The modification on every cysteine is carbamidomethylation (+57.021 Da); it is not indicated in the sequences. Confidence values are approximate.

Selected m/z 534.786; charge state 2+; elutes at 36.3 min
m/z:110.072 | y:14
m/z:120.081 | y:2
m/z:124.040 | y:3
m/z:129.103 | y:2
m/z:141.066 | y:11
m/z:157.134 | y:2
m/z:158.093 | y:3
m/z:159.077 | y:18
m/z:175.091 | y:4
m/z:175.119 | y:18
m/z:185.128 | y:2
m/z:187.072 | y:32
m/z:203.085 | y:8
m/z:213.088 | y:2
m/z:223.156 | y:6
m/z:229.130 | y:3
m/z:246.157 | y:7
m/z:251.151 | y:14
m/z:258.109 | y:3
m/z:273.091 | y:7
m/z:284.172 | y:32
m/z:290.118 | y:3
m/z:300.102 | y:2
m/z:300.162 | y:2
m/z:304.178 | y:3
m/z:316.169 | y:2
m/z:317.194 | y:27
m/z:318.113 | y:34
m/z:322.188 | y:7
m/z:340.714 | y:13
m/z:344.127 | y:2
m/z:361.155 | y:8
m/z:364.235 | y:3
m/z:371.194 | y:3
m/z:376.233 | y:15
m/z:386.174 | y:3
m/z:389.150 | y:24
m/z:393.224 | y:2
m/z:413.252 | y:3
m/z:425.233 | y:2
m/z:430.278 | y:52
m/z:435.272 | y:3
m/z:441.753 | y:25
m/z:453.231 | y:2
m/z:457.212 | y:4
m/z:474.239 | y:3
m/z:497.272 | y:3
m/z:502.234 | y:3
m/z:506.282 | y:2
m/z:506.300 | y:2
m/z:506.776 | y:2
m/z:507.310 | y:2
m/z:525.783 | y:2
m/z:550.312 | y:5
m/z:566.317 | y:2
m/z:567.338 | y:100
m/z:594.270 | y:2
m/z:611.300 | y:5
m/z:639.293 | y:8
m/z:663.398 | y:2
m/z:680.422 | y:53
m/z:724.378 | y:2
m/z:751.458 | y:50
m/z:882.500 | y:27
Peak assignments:
immonium H 110.072
int AL-CO 157.134
y1-NH3 158.093
a2 159.077
int MA-CO 175.091
y1 175.119
int AL 185.128
b2 187.072
int MA 203.085
int LH-CO 223.156
y2-NH3 229.130
y2 246.157
int LH 251.151
y5++ 284.172
a3 290.118
b3-H2O 300.102
int MAL 316.169
y3 317.194
b3 318.113
int ALH 322.188
y6++ 340.714
a4 361.155
int LHL 364.235
y7++ 376.233
b4 389.150
int HLAA 393.224
y4-NH3 413.252
y4 430.278
int ALHL 435.272
y8++ 441.753
int MALH 453.231
a5 474.239
y9-H2O++ 497.272
b5 502.234
precursor-H2O++ 525.783
y5-NH3 550.312
y5 567.338
a6 611.300
b6 639.293
y6-NH3 663.398
y6 680.422
y7 751.458
y8 882.500
Matches:
1. GEMALHLAAR: 0.99
Mods: none
Theoretical neutral mass: 1067.5546 Da
Share of listed intensity explained: 91%
Backbone bonds with an ion: 8 of 9
Protein: Neurogenic locus notch homolog protein 2 (NOTCH2, Q04721)

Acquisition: In terms of species, the sample is from Homo sapiens. Fragmentation | HCD.